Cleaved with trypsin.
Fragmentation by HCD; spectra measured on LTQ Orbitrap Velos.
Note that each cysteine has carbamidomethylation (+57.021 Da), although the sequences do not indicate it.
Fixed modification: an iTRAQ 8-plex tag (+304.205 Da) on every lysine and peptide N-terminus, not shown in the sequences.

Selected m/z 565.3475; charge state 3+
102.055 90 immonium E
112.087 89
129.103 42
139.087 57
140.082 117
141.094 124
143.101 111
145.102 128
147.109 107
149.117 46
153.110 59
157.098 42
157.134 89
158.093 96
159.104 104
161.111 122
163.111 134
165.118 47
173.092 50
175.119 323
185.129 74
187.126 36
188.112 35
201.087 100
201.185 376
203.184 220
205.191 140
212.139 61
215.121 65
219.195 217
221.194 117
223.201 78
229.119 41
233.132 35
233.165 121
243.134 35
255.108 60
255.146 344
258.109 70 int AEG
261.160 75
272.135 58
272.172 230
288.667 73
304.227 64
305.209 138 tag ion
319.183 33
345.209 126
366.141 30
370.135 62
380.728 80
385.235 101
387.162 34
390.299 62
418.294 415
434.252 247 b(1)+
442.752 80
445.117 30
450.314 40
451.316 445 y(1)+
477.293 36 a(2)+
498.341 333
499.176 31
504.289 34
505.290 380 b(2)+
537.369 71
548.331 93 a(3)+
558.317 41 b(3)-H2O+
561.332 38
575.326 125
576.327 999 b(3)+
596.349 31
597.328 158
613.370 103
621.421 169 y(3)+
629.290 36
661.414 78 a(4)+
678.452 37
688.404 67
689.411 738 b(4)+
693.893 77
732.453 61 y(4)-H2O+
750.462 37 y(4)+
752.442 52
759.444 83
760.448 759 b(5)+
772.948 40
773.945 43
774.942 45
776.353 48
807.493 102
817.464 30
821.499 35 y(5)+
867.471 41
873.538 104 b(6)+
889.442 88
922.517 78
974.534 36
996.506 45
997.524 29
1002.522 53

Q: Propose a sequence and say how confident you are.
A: EAALALAEGLK
ID confidence: confident
Probable co-eluting peptide: LFLEDRDLLPR/3 at m/z 564.33, with y(1)+ 175.119, y(2)+ 272.172, y(4)+ 498.341, y(5)+ 613.370, b(3)+ 678.452, b(4)+ 807.493, b(5)+ 922.517